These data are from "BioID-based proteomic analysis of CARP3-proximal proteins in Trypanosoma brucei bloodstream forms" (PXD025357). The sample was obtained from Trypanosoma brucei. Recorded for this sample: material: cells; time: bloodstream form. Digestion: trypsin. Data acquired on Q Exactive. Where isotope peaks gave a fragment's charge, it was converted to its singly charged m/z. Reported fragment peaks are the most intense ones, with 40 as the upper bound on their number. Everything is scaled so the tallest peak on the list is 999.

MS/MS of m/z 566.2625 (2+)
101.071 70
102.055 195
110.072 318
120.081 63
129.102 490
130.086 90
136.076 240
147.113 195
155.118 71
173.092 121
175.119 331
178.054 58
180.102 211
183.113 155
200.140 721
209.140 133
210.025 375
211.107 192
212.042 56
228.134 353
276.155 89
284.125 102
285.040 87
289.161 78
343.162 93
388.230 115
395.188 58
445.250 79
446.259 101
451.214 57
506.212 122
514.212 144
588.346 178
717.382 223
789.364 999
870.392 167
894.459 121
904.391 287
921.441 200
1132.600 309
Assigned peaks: 147.113 y1 +K; 276.155 y2 +E; 506.212 y4 +DD; 789.364 y7 +PSV; 395.188 y7^2; 904.391 y8 +D; 228.134 b2 +NL; 343.162 b3 +D; 129.102 y1-H2O; 130.086 y1-NH3; 211.107 b2-NH3; 200.140 a2; 514.212 int(PSVDD); 102.055 immonium E
Call: NLDPSVDDEK
Conf.: 0.99
Modified residues: none; Elemental formula: C46H74N12O21; Theoretical neutral mass: 1130.5091 Da; Share of listed intensity explained: 50%; Cleavages seen: 5 of 9; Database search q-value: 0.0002; Source protein: Polyadenylate-binding protein (Tb09.211.2150, Q38DU2); Neutral mass: 1130.510 Da; Order not fixed by the main ion series: N1-L2, P4-V6